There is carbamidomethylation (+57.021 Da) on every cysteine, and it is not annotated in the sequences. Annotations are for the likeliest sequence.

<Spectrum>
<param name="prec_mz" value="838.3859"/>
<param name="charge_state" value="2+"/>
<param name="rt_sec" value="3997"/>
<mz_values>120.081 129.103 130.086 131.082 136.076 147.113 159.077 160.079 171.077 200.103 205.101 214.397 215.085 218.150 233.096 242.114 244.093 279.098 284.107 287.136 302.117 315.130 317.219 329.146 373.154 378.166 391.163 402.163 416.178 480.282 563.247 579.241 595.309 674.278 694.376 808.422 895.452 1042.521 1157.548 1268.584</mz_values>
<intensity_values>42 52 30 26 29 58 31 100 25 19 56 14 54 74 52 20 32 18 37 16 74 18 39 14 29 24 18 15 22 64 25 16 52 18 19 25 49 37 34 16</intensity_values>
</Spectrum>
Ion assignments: [(147.113, "y1 +K"), (218.150, "y2 +A"), (317.219, "y3 +V"), (480.282, "y4 +Y"), (595.309, "y5 +D"), (694.376, "y6 +V"), (808.422, "y7 +N"), (895.452, "y8 +S"), (1042.521, "y9 +F"), (1157.548, "y10 +D"), (233.096, "b2 +MT"), (391.163, "b4 +SA"), (129.103, "y1-H2O"), (130.086, "y1-NH3"), (1268.584, "y11-NH3"), (215.085, "b2-H2O"), (302.117, "b3-H2O"), (373.154, "b4-H2O"), (205.101, "a2"), (131.082, "int SA-CO"), (159.077, "int SA"), (200.103, "int AQ"), (244.093, "int QD"), (279.098, "int DY"), (287.136, "int SAQ"), (315.130, "int AQD"), (329.146, "int NVD"), (378.166, "int VDY"), (402.163, "int SAQD"), (416.178, "int SNVD"), (120.081, "imm F"), (136.076, "imm Y")]
Possible sequences:
#1 MTSAQDFSNVDYVAK (99%)
Modified residues: none | Chemical formula: C72H110N18O26S | Monoisotopic mass: 1674.7559 Da | Mass error: +0.8 ppm | Intensity explained: 82% | Measured neutral mass: 1674.757 Da

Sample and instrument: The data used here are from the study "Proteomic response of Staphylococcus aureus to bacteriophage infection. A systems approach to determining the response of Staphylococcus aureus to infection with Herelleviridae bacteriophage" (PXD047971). The analysed material came from Staphylococcus aureus. The sample: strain: SA191REV (sequence type 239); material: cells; medium: LB. Protease: trypsin. Acquisition was done on Q Exactive HF.